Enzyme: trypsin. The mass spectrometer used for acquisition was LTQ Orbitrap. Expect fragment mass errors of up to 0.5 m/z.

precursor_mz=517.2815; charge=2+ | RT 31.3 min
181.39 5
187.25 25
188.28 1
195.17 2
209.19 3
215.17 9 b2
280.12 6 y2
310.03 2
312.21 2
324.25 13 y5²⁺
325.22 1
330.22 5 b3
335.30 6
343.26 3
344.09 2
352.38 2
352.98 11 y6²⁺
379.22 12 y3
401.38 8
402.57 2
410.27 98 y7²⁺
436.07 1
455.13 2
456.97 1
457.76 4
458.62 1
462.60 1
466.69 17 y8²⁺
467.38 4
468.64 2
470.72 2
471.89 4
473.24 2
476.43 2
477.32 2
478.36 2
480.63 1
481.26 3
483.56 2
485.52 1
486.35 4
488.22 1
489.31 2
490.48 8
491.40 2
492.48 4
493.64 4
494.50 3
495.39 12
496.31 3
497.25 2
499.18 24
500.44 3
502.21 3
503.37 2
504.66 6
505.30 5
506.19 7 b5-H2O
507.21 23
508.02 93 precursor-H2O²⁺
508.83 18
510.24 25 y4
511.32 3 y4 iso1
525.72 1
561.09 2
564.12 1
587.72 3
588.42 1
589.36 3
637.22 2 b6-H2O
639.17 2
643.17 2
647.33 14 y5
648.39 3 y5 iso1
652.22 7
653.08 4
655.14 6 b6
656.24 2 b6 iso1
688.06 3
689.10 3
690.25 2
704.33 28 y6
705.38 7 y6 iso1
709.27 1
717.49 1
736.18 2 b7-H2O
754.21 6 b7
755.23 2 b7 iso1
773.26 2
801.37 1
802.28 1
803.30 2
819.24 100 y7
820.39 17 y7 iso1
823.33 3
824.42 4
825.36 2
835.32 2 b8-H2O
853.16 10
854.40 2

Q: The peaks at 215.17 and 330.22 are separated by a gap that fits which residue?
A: Delta = 115.05; match: aspartate (D) (residue mass 115.03).

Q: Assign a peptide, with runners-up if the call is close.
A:
  TLDGHMVVR(+6.02) [0.99]

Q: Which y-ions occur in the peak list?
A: y2, y3, y4, y5, y6, y7 and y8.

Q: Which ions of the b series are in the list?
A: b2, b3, b6 and b7.